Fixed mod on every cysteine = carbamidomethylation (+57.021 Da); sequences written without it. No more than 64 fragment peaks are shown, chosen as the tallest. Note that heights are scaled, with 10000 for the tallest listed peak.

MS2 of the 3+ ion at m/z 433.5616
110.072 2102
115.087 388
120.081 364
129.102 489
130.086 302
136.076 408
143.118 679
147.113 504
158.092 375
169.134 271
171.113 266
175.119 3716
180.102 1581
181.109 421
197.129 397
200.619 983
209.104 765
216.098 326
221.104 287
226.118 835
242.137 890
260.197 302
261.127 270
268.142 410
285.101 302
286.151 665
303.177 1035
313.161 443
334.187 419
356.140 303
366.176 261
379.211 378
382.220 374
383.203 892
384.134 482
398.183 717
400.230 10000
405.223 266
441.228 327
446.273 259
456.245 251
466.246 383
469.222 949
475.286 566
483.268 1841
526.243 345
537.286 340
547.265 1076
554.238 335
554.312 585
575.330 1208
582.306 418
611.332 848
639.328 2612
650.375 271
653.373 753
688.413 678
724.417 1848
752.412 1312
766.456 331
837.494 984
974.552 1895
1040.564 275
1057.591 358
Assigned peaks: 175.119 (y1 +R) | 303.177 (y2 +Q) | 400.230 (y3 +P) | 200.619 (y3++) | 547.265 (y4 +M[Oxidation]) | 261.127 (b2 +LM[Oxidation]) | 398.183 (b3 +H) | 469.222 (b4 +A) | 582.306 (b5 +L) | 639.328 (b6 +G) | 752.412 (b7 +L) | 158.092 (y1-NH3) | 286.151 (y2-NH3) | 382.220 (y3-H2O) | 383.203 (y3-NH3) | 483.268 (y4-CH4SO) | 653.373 (y6-CH4SO) | 766.456 (y7-CH4SO) | 837.494 (y8-CH4SO) | 974.552 (y9-CH4SO) | 197.129 (b2-CH4SO) | 334.187 (b3-CH4SO) | 405.223 (b4-CH4SO) | 575.330 (b6-CH4SO) | 688.413 (b7-CH4SO) | 441.228 (a4) | 554.312 (a5) | 611.332 (a6) | 724.417 (a7) | 143.118 (int. LG-CO) | 171.113 (int. LG) | 181.109 (int. HA-CO) | 209.104 (int. HA) | 226.118 (int. PQ) | 285.101 (int. M[Oxidation]H) | 356.140 (int. M[Oxidation]HA) | 379.211 (int. HALG) | 110.072 (imm(H))
Interpretation: LM[Oxidation]HALGLM[Oxidation]PQR
Estimated probability: 99%
Formula: C55H95N17O15S2
Monoisotopic mass: 1297.6635 Da
Error: -0.4 ppm
Explained intensity: 80%
Bonds covered: 9 of 10
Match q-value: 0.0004
Source protein: SFRICE_010738 (SFRICE_010738, A0A2H1W0C1)
Protein positions: 777-787
Protein's organism: Spodoptera frugiperda

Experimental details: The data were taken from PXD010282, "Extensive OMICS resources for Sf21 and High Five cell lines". The study covers Spodoptera frugiperda and Trichoplusia ni. Sample conditions: strain: Sf21; material: cells; extract: tryptic peptides, high pH reversed-phase prefractionated; method: MaxQuant Andromeda peak list, HCD FTMS. The protein sample was treated with trypsin for digestion. Fragment m/z values are singly charged equivalents where a charge could be assigned, and as recorded otherwise.